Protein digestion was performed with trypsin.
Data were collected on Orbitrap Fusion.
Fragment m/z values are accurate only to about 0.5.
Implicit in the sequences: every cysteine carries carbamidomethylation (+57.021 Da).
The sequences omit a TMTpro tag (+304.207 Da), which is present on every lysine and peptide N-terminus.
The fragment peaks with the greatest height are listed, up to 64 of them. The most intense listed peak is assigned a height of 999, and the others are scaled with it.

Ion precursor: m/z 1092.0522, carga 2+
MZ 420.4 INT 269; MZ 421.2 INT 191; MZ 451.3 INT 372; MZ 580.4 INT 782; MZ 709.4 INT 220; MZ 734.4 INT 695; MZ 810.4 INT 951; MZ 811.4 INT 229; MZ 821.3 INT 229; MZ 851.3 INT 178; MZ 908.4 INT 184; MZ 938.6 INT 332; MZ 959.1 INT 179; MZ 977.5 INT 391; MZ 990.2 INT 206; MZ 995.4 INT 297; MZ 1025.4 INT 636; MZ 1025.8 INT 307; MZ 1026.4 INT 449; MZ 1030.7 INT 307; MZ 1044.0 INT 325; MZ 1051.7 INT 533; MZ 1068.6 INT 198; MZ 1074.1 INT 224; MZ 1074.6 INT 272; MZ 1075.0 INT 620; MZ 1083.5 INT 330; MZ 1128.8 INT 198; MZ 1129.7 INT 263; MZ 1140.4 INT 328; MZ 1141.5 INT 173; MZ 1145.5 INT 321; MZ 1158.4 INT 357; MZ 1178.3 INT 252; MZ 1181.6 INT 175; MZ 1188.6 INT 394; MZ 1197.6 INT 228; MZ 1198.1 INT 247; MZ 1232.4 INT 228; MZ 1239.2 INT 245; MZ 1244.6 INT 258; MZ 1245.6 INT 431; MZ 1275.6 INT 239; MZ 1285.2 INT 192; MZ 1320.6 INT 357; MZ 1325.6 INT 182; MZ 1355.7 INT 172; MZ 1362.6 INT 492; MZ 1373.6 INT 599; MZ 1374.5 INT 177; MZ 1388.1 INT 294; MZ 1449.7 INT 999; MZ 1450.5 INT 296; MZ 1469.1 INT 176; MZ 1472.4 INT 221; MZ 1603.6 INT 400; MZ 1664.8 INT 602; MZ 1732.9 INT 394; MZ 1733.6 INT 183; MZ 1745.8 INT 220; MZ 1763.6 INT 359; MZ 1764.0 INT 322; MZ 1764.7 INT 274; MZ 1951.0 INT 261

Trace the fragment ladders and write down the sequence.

In neutral form, the 2+ precursor at m/z 1092.0522 has a mass of 2182.090 Da.

The y series is read from the C-terminus and starts from water plus a proton (19.018):
y1 451.3: +432.3 = K(+304.21)
y2 580.4: +129.1 = E
y3 709.4: +129.0 = E
y4 810.4: +101.0 = T
y5 938.6: +128.2 = Q
y6 1025.4: +86.8 = S
y7 1188.6: +163.2 = Y
y8 1275.6: +87.0 = S
y9 1362.6: +87.0 = S
y10 1449.7: +87.1 = S
y12 1664.8: +215.1 = possibly N + T, or Q + S
y13 1763.6: +98.8 = V
Between the last y ion and the whole peptide (MH+): 419.5 = D with the terminal +304.21

b series read N-terminus first; origin at a proton (1.007):
b1 420.4: +419.4 = D with the terminal +304.21
b(n) 734.4: +314.0 = possibly Q + W
b(n) 821.3: +86.9 = S
b(n) 908.4: +87.1 = S
b(n) 995.4: +87.0 = S
b(n) 1158.4: +163.0 = Y
b(n) 1245.6: +87.2 = S
b(n) 1373.6: +128.0 = Q
b(n) 1603.6: +230.0 = possibly D + D, or E + T, or M + V
b(n) 1732.9: +129.3 = E
From the final b ion to the full peptide (MH+, water subtracted): 432.2 = K(+304.21)

Result: DV(215.1 Da)SSSYSQTEEK, incomplete where a mass is shown.

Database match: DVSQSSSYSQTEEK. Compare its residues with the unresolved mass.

SQ accounts for the 215.1 gap (calc. 215.091).
Total: 2182.089 Da calculated, 2182.090 Da from the precursor.

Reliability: confident
Peaks accounted for:
* 451.3 = y1
* 580.4 = y2
* 709.4 = y3
* 810.4 = y4
* 938.6 = y5
* 1025.4 = y6
* 1188.6 = y7
* 1275.6 = y8
* 1362.6 = y9
* 1449.7 = y10
* 1664.8 = y12
* 1763.6 = y13
* 420.4 = b1
* 734.4 = b4
* 821.3 = b5
* 908.4 = b6
* 995.4 = b7
* 1158.4 = b8
* 1245.6 = b9
* 1373.6 = b10
* 1603.6 = b12
* 1732.9 = b13
* 1745.8 = y13-H2O
* 977.5 = b7-H2O
* 1355.7 = b10-H2O
* 811.4 = y4+i
* 1374.5 = b10+i
* 1450.5 = y10+i